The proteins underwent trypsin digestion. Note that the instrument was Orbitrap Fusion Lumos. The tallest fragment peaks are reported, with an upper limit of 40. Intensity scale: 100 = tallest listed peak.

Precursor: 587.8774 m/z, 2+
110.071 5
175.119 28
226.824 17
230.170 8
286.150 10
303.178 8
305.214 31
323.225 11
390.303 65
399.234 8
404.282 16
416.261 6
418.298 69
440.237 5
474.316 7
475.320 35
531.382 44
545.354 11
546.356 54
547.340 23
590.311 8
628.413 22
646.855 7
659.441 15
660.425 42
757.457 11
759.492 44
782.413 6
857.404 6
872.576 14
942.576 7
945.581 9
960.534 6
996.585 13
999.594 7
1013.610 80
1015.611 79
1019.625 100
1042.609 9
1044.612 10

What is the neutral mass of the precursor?
Neutral mass: 1173.740 Da; formula: (m/z − 1.00728) × 2.

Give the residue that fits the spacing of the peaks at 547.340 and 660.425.
The separation is 113.085, consistent with leucine or isoleucine (L/I) at residue mass 113.084.

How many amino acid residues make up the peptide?
7 residues long.

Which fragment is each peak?
- 175.119: y1+
- 303.178: y2+
- 416.261: y3+
- 628.413: y5+
- 757.457: y6+
- 418.298: b1+
- 547.340: b2+
- 660.425: b3+
- 759.492: b4+
- 872.576: b5+
- 286.150: y2-NH3+
- 399.234: y3-NH3+
- 390.303: a1+
- 305.214: tag ion

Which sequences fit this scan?
[TMTpro]-LELVIQR (confident)

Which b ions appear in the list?
b1, b2, b3, b4 and b5.

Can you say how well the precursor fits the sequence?
The calculated value is m/z 587.8776, and the resulting error is -0.3 ppm.